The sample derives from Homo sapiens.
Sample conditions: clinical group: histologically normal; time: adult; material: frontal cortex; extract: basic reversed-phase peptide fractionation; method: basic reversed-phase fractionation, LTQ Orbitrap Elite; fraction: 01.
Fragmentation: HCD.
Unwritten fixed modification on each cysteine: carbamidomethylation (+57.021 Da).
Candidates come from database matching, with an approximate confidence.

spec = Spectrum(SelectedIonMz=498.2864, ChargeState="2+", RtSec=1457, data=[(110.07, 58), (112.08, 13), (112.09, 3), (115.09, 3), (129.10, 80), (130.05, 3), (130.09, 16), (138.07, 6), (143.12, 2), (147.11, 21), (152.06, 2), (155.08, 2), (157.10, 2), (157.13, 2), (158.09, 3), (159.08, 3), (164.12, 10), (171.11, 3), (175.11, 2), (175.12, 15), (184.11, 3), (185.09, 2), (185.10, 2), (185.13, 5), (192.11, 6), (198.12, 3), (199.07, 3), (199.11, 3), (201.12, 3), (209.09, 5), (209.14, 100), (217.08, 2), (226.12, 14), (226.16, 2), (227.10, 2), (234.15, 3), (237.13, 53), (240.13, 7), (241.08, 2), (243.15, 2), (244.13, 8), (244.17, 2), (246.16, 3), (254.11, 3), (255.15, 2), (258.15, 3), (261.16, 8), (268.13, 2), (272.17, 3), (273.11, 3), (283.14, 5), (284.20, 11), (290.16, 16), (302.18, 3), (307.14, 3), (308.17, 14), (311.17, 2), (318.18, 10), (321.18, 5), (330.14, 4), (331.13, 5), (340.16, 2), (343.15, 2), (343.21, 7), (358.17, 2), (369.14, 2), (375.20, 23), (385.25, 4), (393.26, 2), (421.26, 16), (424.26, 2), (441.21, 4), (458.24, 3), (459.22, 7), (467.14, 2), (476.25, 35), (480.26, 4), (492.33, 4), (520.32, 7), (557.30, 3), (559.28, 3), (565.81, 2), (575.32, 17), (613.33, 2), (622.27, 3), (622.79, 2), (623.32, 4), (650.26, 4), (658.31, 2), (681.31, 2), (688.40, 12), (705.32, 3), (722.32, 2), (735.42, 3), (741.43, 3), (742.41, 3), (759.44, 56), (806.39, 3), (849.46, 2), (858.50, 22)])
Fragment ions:
- y1 +K, 147.11
- y2 +N, 261.16
- y3 +G, 318.18
- y4 +G, 375.20
- y5 +T, 476.25
- y6 +V, 575.32
- y7 +L, 688.40
- y8 +A, 759.44
- y9 +V, 858.50
- b2 +HV, 237.13
- b3 +A, 308.17
- b4 +L, 421.26
- b5 +V, 520.32
- b8 +TGG, 735.42
- b9 +N, 849.46
- y1-H2O, 129.10
- y1-NH3, 130.09
- y2-H2O, 243.15
- y2-NH3, 244.13
- y4-NH3, 358.17
- y5-H2O, 458.24
- y5-NH3, 459.22
- y6-H2O, 557.30
- y8-H2O, 741.43
- y8-NH3, 742.41
- b3-H2O, 290.16
- b6-H2O^2, 302.18
- a2, 209.14
- a4, 393.26
- a5, 492.33
- internal-VA-CO, 143.12
- internal-AL-CO, 157.13
- internal-TG, 159.08
- internal-VA, 171.11
- internal-AL, 185.13
- internal-VT, 201.12
- internal-VTG-H2O, 240.13
- internal-VTG, 258.15
- internal-VAL, 284.20
- internal-TGGN, 330.14
- internal-ALVT, 385.25
- immonium H, 110.07
Match: HVALVTGGNK (0.99)
Elemental formula: C43H74N14O13 | Intensity explained: 76% | Backbone bonds with an ion: 9 of 9 | Protein match: Carbonyl reductase [NADPH] 1 (CBR1, P16152) | Protein positions: 6-15 | Taxon: Homo sapiens | Neutral mass: 994.558 Da | Order not shown by the fragments: none